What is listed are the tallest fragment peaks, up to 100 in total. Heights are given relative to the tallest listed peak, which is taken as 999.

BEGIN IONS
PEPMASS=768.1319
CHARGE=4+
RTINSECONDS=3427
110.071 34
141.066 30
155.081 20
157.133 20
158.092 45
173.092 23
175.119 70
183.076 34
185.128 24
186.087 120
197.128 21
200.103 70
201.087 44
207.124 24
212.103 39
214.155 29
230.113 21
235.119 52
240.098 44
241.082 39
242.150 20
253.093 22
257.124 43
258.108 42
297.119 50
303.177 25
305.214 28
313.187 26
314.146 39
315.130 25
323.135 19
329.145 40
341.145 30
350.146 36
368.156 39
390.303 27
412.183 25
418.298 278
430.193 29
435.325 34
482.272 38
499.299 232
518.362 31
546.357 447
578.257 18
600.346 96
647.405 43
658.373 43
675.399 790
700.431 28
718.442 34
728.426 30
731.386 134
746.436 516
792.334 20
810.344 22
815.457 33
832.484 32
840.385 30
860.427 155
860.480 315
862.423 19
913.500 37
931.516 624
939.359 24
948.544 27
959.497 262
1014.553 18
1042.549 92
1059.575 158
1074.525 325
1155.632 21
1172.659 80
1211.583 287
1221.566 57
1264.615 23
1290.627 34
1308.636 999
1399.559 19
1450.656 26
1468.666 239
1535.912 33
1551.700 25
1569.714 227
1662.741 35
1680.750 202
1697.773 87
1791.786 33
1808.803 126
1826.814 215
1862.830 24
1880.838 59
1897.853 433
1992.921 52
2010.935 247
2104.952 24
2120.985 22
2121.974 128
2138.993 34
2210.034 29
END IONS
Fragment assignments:
| m/z | ion |
|---|---|
| 175.119 | y1 |
| 303.177 | y2 |
| 499.299 | y4 |
| 600.346 | y5 |
| 731.386 | y6 |
| 860.427 | y7 |
| 959.497 | y8 |
| 1074.525 | y9 |
| 1211.583 | y10 |
| 1308.636 | y11 |
| 1468.666 | y12 |
| 1569.714 | y13 |
| 1697.773 | y14 |
| 1826.814 | y15 |
| 1897.853 | y16 |
| 2010.935 | y17 |
| 2138.993 | y18 |
| 2210.034 | y19 |
| 418.298 | b1 |
| 546.357 | b2 |
| 675.399 | b3 |
| 746.436 | b4 |
| 860.480 | b5 |
| 931.516 | b6 |
| 1059.575 | b7 |
| 1172.659 | b8 |
| 158.092 | y1-17 |
| 482.272 | y4-17 |
| 1290.627 | y11-18 |
| 1450.656 | y12-18 |
| 1551.700 | y13-18 |
| 1680.750 | y14-17 |
| 840.385 | y14-18^2+ |
| 1808.803 | y15-18 |
| 1880.838 | y16-17 |
| 1992.921 | y17-18 |
| 2120.985 | y18-18 |
| 2121.974 | y18-17 |
| 658.373 | b3-17 |
| 728.426 | b4-18 |
| 913.500 | b6-18 |
| 1042.549 | b7-17 |
| 1155.632 | b8-17 |
| 390.303 | a1 |
| 518.362 | a2 |
| 647.405 | a3 |
| 718.442 | a4 |
| 832.484 | a5 |
| 157.133 | internal LA-28 |
| 173.092 | internal EA-28 |
| 183.076 | internal EA-18 |
| 185.128 | internal LA |
| 186.087 | internal AN |
| 197.128 | internal PV |
| 200.103 | internal AQ |
| 201.087 | internal EA |
| 207.124 | internal PH-28 |
| 212.103 | internal QT-18 |
| 214.155 | internal QL-28 |
| 230.113 | internal QT |
| 235.119 | internal PH |
| 240.098 | internal QE-18 |
| 242.150 | internal QL |
| 253.093 | internal HD |
| 257.124 | internal ANA |
| 258.108 | internal QE |
| 297.119 | internal EAN-18 |
| 313.187 | internal AQL |
| 314.146 | internal NAQ |
| 315.130 | internal EAN |
| 329.145 | internal QEA |
| 350.146 | internal PHD |
| 430.193 | internal AEQT |
| 578.257 | internal PHDVE |
| 110.071 | Imm-H |
| 305.214 | whole tag |
ID: [TMTpro]-LQEANAQLAEQTC[Carbamidomethyl]PHDVEMTPVQR (99%)
PTMs: a TMTpro tag on the N-terminus and carbamidomethylation on C13; Precursor error: +0.2 ppm; Bond coverage: 22 of 23; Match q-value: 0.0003; Source protein: Lethal(2) giant larvae protein homolog 1 (Llgl1, Q8K4K5); Protein positions: 684-707; Measured neutral mass: 3068.498 Da

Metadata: In terms of species, the sample is from Rattus norvegicus. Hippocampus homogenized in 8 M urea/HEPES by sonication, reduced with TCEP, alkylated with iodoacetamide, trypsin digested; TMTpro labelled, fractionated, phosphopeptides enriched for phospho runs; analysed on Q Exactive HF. Recorded for this sample: material: hippocampus; time: aged (70 weeks old at start); tmt mix: ethanol gavage and water gavage rats; fraction: 13. The proteins were cleaved with trypsin. Measurements were performed with Q Exactive HF as the instrument.